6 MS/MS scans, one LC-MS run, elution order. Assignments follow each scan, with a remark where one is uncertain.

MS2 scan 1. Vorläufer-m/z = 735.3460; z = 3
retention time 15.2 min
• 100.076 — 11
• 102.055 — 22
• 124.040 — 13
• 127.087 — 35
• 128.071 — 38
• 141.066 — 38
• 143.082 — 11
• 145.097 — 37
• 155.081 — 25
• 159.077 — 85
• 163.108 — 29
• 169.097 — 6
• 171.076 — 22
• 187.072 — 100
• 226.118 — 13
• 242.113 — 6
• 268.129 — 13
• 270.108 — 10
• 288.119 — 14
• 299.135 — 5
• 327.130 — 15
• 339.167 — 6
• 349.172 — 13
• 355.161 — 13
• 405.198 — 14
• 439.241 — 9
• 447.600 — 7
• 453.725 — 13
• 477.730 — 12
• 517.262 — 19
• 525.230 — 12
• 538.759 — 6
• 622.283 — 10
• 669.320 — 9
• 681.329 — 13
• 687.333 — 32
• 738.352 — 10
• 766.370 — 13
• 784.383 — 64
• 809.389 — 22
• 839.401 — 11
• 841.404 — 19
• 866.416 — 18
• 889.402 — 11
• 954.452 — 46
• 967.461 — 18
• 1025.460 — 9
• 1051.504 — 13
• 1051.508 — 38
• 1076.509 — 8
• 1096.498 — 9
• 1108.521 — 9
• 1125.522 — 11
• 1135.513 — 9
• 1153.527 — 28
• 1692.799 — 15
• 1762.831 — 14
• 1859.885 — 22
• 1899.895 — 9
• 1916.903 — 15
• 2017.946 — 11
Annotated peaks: no ion series assigned
Candidate peptides: no peptide assigned

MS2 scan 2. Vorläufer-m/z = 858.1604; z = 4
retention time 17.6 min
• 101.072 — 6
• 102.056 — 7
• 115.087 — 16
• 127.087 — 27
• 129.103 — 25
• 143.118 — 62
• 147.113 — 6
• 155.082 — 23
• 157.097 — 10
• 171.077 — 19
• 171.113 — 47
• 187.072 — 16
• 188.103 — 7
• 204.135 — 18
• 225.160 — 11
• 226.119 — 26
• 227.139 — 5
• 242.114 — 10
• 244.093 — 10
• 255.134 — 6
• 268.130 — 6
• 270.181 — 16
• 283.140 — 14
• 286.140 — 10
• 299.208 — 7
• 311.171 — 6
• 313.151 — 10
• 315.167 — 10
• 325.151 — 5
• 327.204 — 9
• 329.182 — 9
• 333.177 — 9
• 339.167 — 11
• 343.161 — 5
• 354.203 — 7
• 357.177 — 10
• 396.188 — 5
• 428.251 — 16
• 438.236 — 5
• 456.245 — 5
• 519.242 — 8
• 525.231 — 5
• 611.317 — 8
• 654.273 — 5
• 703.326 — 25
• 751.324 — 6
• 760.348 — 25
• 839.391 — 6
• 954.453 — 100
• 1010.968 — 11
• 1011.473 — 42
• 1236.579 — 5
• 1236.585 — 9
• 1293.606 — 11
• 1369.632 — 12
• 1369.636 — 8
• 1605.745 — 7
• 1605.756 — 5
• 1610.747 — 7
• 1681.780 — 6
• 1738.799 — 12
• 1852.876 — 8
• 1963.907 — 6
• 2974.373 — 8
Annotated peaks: 101.072 -> immonium Q | 102.056 -> immonium E | 127.087 -> internal GP-CO | 129.103 -> y1-H2O+ | 143.118 -> a2+ | 147.113 -> y1+ | 155.082 -> internal GP | 157.097 -> internal VG | 171.077 -> internal P(ox)G | 171.113 -> b2+ | 187.072 -> internal GE | 204.135 -> y2+ | 226.119 -> internal PQ | 242.114 -> internal P(ox)GA | 268.130 -> internal P(ox)GP | 270.181 -> b3+ | 283.140 -> internal GPQ | 286.140 -> internal VGE | 299.208 -> a4+ | 313.151 -> internal PAGS | 315.167 -> y3-H2O+ | 327.204 -> b4+ | 333.177 -> y3+ | 339.167 -> internal P(ox)GPA | 343.161 -> y7-H2O++ | 396.188 -> internal P(ox)GPAG | 428.251 -> a5+ | 438.236 -> b5-H2O+ | 456.245 -> b5+ | 519.242 -> y5+ | 525.231 -> internal PGPSGE | 703.326 -> y7+ | 760.348 -> y8+ | 839.391 -> y9-H2O+ | 954.453 -> y10+ | 1011.473 -> y11+ | 1236.585 -> y13+ | 1293.606 -> y14+ | 1605.756 -> y18+ | 2974.373 -> y33+
Candidate peptides:
- GLVGEP(ox)GPAGSKGESGNKGEP(ox)GAAGPQGPPGPSGEEGK (prob. 25%)

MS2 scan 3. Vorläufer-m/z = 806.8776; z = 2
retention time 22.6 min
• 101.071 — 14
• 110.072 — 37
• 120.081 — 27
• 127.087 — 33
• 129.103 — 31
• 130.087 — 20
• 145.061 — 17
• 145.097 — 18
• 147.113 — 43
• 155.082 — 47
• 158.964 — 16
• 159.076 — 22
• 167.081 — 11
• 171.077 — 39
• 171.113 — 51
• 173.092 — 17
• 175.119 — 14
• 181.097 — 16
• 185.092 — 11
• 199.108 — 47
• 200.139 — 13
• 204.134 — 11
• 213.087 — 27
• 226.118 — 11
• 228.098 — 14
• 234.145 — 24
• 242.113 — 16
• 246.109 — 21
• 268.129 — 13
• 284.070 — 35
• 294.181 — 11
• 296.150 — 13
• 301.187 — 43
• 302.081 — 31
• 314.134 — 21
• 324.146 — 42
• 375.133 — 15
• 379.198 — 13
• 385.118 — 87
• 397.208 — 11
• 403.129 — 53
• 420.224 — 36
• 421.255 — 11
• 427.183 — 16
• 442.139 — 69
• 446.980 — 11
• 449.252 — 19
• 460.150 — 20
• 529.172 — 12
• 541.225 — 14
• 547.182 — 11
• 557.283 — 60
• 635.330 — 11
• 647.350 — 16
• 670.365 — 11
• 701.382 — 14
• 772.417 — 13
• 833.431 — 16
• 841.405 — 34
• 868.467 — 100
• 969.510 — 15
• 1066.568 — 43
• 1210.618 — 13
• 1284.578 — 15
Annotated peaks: 110.072 -> immonium H | 129.103 -> y1-H2O+ | 130.087 -> y1-NH3+ | 145.061 -> internal GS | 145.097 -> internal AT-CO | 147.113 -> y1+ | 155.082 -> internal AT-H2O | 159.076 -> internal SA | 167.081 -> internal SP-H2O | 171.113 -> internal PT-CO | 173.092 -> internal AT | 181.097 -> internal PT-H2O | 185.092 -> internal SP | 199.108 -> internal PT | 228.098 -> internal TGS-H2O | 234.145 -> y2+ | 242.113 -> internal GSP | 246.109 -> internal TGS | 284.070 -> b3-H2O+ | 296.150 -> internal HW-CO | 302.081 -> b3+ | 324.146 -> internal HW | 375.133 -> a4+ | 385.118 -> b4-H2O+ | 397.208 -> internal PTPT | 403.129 -> b4+ | 420.224 -> y3+ | 442.139 -> b5-H2O+ | 449.252 -> internal PTIH | 460.150 -> b5+ | 529.172 -> b6-H2O+ | 547.182 -> b6+ | 557.283 -> y4+ | 635.330 -> internal PTIHW | 647.350 -> internal PTPTIH | 670.365 -> y5+ | 868.467 -> y7+ | 969.510 -> y8+ | 1066.568 -> y9+ | 1210.618 -> y11+
Candidate peptides:
- C(pyrocam)SATGSPTPTIHWSK (prob. 70%)

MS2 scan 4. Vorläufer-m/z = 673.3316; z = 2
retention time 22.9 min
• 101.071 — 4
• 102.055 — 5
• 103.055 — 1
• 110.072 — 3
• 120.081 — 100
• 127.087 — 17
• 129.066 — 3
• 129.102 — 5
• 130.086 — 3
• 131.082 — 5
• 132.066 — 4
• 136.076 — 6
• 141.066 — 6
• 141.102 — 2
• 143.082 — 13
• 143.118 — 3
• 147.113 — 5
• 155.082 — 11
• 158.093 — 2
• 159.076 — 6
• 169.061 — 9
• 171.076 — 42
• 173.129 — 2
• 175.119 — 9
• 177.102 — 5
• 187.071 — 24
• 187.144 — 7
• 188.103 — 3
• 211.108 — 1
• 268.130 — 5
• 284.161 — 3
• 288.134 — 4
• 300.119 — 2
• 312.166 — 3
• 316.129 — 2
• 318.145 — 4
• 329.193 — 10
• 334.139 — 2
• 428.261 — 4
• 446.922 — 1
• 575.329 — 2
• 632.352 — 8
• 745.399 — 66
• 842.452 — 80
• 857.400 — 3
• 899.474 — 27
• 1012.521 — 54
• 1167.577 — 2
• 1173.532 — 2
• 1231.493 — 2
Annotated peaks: 102.055 -> a1+ | 120.081 -> immonium F | 127.087 -> internal PG-CO | 136.076 -> immonium Y | 143.082 -> internal P(ox)G-CO | 155.082 -> internal PG | 158.093 -> y1-NH3+ | 159.076 -> a2+ | 169.061 -> b2-H2O+ | 171.076 -> internal P(ox)G | 175.119 -> y1+ | 187.071 -> b2+ | 211.108 -> internal PP(ox) | 268.130 -> internal GPP(ox) | 312.166 -> y3-NH3+ | 318.145 -> internal GYP | 329.193 -> y3+ | 428.261 -> y4+ | 575.329 -> y5+ | 632.352 -> y6+ | 745.399 -> y7+ | 842.452 -> y8+ | 899.474 -> y9+
Candidate peptides:
- EGYPGPP(ox)GFVGPR (prob. 75%)

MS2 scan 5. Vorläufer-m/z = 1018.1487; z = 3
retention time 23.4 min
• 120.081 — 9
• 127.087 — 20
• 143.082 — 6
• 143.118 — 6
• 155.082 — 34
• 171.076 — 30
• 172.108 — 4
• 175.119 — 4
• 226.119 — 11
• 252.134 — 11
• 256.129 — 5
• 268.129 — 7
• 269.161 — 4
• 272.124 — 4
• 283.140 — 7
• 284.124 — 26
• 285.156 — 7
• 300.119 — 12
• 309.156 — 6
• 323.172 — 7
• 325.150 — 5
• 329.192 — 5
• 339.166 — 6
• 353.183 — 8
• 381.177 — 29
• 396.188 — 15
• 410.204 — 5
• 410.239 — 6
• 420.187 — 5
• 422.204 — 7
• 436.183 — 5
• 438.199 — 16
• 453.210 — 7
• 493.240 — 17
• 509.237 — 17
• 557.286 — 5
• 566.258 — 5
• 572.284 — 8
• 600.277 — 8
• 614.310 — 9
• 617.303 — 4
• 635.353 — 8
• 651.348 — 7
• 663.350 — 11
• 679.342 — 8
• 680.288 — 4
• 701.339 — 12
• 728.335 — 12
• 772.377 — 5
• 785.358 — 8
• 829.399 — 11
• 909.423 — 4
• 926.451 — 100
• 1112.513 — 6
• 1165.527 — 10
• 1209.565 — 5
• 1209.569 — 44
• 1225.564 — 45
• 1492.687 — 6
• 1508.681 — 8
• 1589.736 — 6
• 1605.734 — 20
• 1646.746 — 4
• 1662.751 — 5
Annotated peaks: 120.081 -> immonium F | 143.118 -> a2+ | 175.119 -> y1+ | 226.119 -> internal GAP | 252.134 -> internal PGP | 268.129 -> internal P(ox)GP | 283.140 -> internal GPQ | 284.124 -> internal PGE | 300.119 -> internal GEP(ox) | 309.156 -> internal GPPG | 323.172 -> b4-H2O+ | 325.150 -> internal GPP(ox)G | 329.192 -> y3+ | 339.166 -> internal PP(ox)GA | 381.177 -> internal P(ox)GPP(ox) | 396.188 -> internal P(ox)GAPG | 438.199 -> internal P(ox)GPP(ox)G | 493.240 -> internal PP(ox)GAPG | 509.237 -> internal P(ox)GPP(ox)GA | 557.286 -> y5+ | 614.310 -> y6+ | 651.348 -> a8+ | 679.342 -> b8+ | 701.339 -> y7+ | 772.377 -> y8+ | 829.399 -> y9+ | 909.423 -> y10-NH3+ | 926.451 -> y10+ | 1112.513 -> y12+ | 1225.564 -> y13+ | 1508.681 -> y16+ | 1605.734 -> y17+ | 1662.751 -> y18+
Candidate peptides:
- GLP(ox)GPP(ox)GAPGPQGFQGPPGEP(ox)GEPGASGPMGPR (prob. 20%)
- GLP(ox)GPPGAP(ox)GPQGFQGPPGEP(ox)GEPGASGPMGPR (prob. 15%)
These differ only in where the modification sits.

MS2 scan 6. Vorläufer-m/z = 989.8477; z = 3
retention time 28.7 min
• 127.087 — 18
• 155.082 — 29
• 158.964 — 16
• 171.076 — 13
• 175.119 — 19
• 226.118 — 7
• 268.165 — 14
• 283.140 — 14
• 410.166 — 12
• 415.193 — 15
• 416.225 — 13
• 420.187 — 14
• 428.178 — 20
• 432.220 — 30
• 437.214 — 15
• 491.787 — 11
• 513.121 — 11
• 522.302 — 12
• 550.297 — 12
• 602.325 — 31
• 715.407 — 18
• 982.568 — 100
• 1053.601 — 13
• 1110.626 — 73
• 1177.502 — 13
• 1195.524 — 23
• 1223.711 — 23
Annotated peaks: 127.087 -> a2+ | 155.082 -> b2+ | 171.076 -> internal P(ox)G | 175.119 -> y1+ | 226.118 -> internal PQ | 268.165 -> internal PGI | 283.140 -> internal GPQ | 410.166 -> b5-H2O+ | 415.193 -> y4-NH3+ | 428.178 -> b5+ | 432.220 -> y4+ | 437.214 -> internal PGPQG | 491.787 -> y10++ | 550.297 -> internal PGPQGL | 602.325 -> y6+ | 715.407 -> y7+ | 982.568 -> y10+ | 1053.601 -> y11+ | 1110.626 -> y12+ | 1177.502 -> b14-H2O+ | 1195.524 -> b14+ | 1223.711 -> y13+
Candidate peptides:
- GPSGEP(ox)GTAGPP(ox)GTPGPQGLLGAPGILGLP(ox)GSR (prob. 30%)

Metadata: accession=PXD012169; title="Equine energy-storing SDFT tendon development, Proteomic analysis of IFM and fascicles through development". Sample source (organism): Equus caballus. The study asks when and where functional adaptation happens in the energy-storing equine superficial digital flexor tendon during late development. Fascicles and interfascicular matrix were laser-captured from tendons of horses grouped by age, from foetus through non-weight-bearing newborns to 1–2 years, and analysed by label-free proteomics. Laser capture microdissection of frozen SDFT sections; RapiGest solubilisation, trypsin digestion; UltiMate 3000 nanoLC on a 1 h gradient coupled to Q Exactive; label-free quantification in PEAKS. Enzymatic digestion was performed using trypsin. What were the spectra measured on? Q Exactive.